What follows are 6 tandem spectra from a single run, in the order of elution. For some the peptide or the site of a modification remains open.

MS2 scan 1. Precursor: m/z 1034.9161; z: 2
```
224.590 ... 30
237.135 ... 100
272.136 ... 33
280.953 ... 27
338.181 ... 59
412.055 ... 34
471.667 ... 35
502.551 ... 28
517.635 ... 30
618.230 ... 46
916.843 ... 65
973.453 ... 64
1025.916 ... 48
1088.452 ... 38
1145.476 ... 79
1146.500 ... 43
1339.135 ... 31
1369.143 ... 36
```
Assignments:
mz,ion
272.136,y(2) +D[Dehydrated]R
618.230,y(5) +C[Carbamidomethyl]AD
973.453,y(8) +LLE
1088.452,y(9) +D
1145.476,y(10) +G
916.843,y(15)^2
237.135,b(2) +VH
338.181,b(3) +T
1025.916,prec-H2O^2
ID: VHTEC[Carbamidomethyl]C[Carbamidomethyl]HGDLLEC[Carbamidomethyl]ADD[Dehydrated]R (long shot)

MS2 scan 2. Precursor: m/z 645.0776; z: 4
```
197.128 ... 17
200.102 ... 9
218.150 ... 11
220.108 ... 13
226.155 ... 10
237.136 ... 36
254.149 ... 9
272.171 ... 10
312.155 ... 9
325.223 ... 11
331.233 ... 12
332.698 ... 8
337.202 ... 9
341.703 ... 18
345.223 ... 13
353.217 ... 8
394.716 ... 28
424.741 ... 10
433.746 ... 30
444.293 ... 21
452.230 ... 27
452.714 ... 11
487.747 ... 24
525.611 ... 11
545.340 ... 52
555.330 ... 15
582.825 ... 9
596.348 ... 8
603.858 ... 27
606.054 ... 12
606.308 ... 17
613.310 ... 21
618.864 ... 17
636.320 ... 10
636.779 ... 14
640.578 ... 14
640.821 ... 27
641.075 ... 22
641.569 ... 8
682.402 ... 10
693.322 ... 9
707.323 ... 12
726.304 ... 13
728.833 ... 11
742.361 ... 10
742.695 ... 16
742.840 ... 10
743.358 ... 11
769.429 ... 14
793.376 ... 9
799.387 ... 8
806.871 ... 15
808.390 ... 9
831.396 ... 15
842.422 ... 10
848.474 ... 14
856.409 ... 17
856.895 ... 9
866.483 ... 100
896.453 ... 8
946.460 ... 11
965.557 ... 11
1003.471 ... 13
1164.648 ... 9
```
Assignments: -
ID: no reliable match

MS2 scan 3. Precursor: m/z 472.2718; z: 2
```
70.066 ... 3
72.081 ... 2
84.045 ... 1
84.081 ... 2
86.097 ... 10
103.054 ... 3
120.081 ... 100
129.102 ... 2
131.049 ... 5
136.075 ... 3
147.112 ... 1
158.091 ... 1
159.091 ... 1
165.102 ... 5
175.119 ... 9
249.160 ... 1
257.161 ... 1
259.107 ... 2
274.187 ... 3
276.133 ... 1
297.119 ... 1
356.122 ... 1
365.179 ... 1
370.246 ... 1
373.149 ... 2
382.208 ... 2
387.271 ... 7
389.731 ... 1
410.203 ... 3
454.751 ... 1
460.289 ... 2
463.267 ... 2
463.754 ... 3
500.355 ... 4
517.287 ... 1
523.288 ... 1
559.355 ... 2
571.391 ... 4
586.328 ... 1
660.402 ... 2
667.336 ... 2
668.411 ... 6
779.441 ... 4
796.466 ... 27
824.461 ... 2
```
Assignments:
mz,ion
175.119,y(1) +R
274.187,y(2) +V
387.271,y(3) +L
500.355,y(4) +L
571.391,y(5) +A
668.411,y(6) +N[Ammonia-loss]
796.466,y(7) +Q
276.133,b(2) +FQ
373.149,b(3) +N[Ammonia-loss]
158.091,y(1)-NH3
257.161,y(2)-NH3
370.246,y(3)-NH3
779.441,y(7)-NH3
259.107,b(2)-NH3
356.122,b(3)-NH3
463.267,prec-H2O^2
463.754,prec-NH3^2
297.119,internal QN[Ammonia-loss]A
410.203,internal QN[Ammonia-loss]AL
72.081,immonium V
84.045,immonium Q-NH3
86.097,immonium L/I
120.081,immonium F
ID: FQN[Ammonia-loss]ALLVR (likely)

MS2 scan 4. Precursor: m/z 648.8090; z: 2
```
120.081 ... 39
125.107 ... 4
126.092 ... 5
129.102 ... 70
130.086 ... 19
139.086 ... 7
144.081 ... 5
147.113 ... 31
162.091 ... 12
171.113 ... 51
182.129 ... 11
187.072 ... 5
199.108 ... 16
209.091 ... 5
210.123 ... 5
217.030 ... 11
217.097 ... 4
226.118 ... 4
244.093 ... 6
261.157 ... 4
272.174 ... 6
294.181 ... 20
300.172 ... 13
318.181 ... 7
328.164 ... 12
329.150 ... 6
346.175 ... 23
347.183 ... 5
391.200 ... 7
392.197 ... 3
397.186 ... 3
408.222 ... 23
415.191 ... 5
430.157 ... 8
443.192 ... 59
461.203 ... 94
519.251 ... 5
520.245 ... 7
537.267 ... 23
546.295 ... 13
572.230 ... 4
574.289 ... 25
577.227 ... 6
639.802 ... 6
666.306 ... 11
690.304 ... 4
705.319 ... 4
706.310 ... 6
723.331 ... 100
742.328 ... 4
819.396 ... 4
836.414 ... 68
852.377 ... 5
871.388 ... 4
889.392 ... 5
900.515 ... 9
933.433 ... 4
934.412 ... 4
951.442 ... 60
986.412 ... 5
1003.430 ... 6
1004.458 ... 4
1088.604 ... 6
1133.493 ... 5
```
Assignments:
mz,ion
147.113,y(1) +K
836.414,y(7)
951.442,y(8) +D
346.175,b(3) +[Formyl]-AFV
461.203,b(4) +D
129.102,y(1)-H2O
130.086,y(1)-NH3
933.433,y(8)-H2O
934.412,y(8)-NH3
328.164,b(3)-H2O
443.192,b(4)-H2O
318.181,a(3)
639.802,prec-H2O^2
187.072,internal EG
244.093,internal NE
430.157,internal NEGE
120.081,immonium F
ID: [Formyl]-AFVDFNEGEIK (toss-up)

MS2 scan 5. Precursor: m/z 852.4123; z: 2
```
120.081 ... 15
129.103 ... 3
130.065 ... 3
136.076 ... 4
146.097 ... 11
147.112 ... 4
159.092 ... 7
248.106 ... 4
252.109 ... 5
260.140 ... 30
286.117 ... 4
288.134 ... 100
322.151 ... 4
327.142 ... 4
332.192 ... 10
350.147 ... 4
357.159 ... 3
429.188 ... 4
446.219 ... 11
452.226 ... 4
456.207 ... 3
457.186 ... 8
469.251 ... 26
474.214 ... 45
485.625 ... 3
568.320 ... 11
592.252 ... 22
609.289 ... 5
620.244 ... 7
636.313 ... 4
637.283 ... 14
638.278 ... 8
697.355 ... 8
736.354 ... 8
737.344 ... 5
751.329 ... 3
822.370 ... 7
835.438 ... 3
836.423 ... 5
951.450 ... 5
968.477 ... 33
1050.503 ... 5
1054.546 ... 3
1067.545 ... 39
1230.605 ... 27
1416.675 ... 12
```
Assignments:
mz,ion
147.112,y(1) +K
332.192,y(3) +NA
469.251,y(4) +H
568.320,y(5) +V
697.355,y(6) +E
968.477,y(9) +DGV
1067.545,y(10) +V
1230.605,y(11) +Y
1416.675,y(12) +W
288.134,b(2) +[Delta:H(2)C(2)]-FN
474.214,b(3) +W
637.283,b(4) +Y
736.354,b(5) +V
129.103,y(1)-H2O
452.226,y(4)-NH3
835.438,y(8)-H2O
836.423,y(8)-NH3
951.450,y(9)-NH3
1050.503,y(10)-NH3
456.207,b(3)-H2O
457.186,b(3)-NH3
620.244,b(4)-NH3
146.097,a(1)
260.140,a(2)
446.219,a(3)
252.109,internal HN
350.147,internal WY
120.081,immonium F
136.076,immonium Y
159.092,immonium W
ID: [Delta:H(2)C(2)]-FNWYVDGVEVHNAK (likely)

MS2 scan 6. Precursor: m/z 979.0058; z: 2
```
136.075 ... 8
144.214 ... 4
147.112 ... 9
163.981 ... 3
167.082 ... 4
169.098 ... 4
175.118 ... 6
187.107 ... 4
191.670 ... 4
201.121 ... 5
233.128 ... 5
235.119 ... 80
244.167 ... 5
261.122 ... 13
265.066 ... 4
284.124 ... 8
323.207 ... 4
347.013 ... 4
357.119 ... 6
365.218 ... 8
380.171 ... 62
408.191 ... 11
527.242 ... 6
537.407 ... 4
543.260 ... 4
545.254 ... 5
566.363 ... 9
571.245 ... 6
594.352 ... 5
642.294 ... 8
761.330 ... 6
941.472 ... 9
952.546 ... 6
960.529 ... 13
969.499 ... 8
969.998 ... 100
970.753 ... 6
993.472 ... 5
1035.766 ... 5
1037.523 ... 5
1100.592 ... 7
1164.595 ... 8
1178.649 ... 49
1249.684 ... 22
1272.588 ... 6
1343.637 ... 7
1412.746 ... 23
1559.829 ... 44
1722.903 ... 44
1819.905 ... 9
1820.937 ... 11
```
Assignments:
mz,ion
175.118,y(1) +R
952.546,y(7)
1178.649,y(9) +PE
1249.684,y(10) +A
1412.746,y(11) +Y
1559.829,y(12) +F
1722.903,y(13) +Y
235.119,b(2) +HP
545.254,b(4) +YF
380.171,b(3)-H2O
527.242,b(4)-H2O
761.330,b(6)-H2O
969.998,prec-H2O^2
169.098,internal AP
233.128,internal PY-CO
261.122,internal PY
408.191,internal PYF
642.294,internal PYFYA
136.075,immonium Y
ID: HPYFYAPELLFFAK[Carboxymethyl]R (likely)

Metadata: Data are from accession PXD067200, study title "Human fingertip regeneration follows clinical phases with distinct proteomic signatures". The biological material was derived from Homo sapiens. Human fingertip amputations were treated with a silicone finger cap with a reservoir from which wound fluid was collected at regular intervals during regeneration. Wound fluid proteomes were profiled by gel-based LC-MS/MS to characterize four clinically defined regeneration phases (coagulation, hypergranulation, proliferation, epithelialization). Each wound fluid sample was separated on a gel and cut into several regions that were measured separately. Sample conditions: material: wound fluid; clinical group: fingertip amputation wound; treatment: silicone finger cap. The proteins were cleaved with trypsin. The data come from Q Exactive HF.